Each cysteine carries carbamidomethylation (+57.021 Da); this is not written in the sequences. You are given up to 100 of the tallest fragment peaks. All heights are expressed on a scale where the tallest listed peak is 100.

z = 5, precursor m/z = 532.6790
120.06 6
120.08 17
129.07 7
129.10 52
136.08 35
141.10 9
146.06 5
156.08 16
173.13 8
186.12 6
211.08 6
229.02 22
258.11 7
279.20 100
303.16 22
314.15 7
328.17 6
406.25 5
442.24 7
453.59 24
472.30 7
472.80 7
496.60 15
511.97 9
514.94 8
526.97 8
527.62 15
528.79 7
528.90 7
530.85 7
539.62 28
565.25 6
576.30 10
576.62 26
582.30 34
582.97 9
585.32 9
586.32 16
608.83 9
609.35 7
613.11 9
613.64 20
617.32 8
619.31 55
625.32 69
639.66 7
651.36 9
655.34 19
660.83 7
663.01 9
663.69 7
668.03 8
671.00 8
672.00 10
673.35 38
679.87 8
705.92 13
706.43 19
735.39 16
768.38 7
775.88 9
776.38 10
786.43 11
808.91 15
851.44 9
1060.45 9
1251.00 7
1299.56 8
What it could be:
- KSIEQSIEQEEGLN[Deamidated]RSSADLRIR	0.80
- other	0.20
Neutral mass: 2658.359 Da
Peak identities: int. EQ = 258.11, y4^2+ = 279.20, b6-H2O^2+ = 328.17, int. GLN[Deamidated]R = 442.24, y12^3+ = 453.59, y13^3+ = 496.60, y9-NH3^2+ = 528.79, y14^3+ = 539.62, y15^3+ = 582.30, b5 = 586.32, y16^3+ = 625.32, y11^2+ = 651.36, b6-H2O = 655.34, y17^3+ = 663.01, b6 = 673.35, y12^2+ = 679.87, y13-H2O^2+ = 735.39, b7 = 786.43, y14^2+ = 808.91

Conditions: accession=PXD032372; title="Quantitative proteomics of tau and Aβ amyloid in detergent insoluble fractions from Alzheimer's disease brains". Species sampled: Homo sapiens. Recorded for this sample: material: frontal cortex; clinical group: Alzheimer's disease. Proteins were digested with Lys-N. Fragmentation by HCD; spectra measured on Orbitrap Eclipse.